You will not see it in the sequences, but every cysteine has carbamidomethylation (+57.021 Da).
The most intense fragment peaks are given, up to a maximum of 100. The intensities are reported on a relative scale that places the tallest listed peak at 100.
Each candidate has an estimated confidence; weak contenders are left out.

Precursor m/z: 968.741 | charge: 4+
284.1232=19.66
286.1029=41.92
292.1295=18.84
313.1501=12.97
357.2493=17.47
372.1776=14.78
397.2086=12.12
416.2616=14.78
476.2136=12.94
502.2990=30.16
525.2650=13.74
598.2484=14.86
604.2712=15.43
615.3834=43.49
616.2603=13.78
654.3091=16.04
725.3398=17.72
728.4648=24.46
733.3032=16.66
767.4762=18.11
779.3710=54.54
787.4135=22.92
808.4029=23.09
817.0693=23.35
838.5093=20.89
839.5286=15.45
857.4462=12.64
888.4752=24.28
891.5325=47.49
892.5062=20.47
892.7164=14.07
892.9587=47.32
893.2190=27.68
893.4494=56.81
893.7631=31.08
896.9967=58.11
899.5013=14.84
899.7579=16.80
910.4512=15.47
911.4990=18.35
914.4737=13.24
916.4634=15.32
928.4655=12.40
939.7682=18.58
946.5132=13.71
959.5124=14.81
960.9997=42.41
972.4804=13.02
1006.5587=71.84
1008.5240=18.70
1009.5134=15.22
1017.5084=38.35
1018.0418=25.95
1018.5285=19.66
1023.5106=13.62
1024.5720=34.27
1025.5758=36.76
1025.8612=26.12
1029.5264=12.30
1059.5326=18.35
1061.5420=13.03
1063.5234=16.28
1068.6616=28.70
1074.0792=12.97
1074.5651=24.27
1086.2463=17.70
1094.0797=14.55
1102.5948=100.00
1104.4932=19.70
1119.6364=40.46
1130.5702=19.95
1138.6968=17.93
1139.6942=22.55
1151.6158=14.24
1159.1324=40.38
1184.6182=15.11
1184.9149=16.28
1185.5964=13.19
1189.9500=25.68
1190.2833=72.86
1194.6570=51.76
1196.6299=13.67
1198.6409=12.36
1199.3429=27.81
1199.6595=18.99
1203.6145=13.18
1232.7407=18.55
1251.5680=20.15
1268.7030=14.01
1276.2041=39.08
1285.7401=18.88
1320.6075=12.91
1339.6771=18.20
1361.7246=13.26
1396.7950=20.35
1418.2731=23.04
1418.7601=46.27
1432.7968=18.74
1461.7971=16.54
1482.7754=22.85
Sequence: DTSPGSAYQEGGGLYALGLIHANHGGDIIDYLLNQLK via the M+1 peak
Certainty: 90%
Elemental formula: C172H264N46O56; Calculated mass: 3869.9224 Da; Protein match: 26S proteasome non-ATPase regulatory subunit 1 (PSMD1, Q99460); Location: 430-466; Protein's organism: Homo sapiens; Observed mass: 3870.935 Da (M+1 peak); Order not shown by the fragments: D1-T2, P4-A7, Y8-Q9, G11-L14, H21-H24, G25-D27, N34-K37
Interpreted peaks:
502.2990: y4
615.3834: y5
728.4648: y6
891.5325: y7
1006.5587: y8
1119.6364: y9
1232.7407: y10
1461.7971: y13
960.9997: y17^2
1074.0792: y19^2
1102.5948: y20^2
1159.1324: y21^2
1194.6570: y22^2
1276.2041: y23^2
1418.2731: y27^2
1482.7754: y28^2
1189.9500: y34^3
892.7164: y34^4
914.4737: y35^4
616.2603: b7
1008.5240: y18-H2O^2
1094.0797: y20-NH3^2
286.1029: b3-H2O
598.2484: b7-H2O
313.1501: int. PGSA
476.2136: int. PGSAY
604.2712: int. PGSAYQ
1190.2833: y34^3 13C

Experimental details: The analysed material came from Homo sapiens. The sample: material: lung tissue; clinical group: lung adenocarcinoma tumor; method: nanoLC-MS/MS, Q Exactive Plus, data-dependent, label-free. Proteolytic enzyme: trypsin. Spectra were acquired by HCD fragmentation.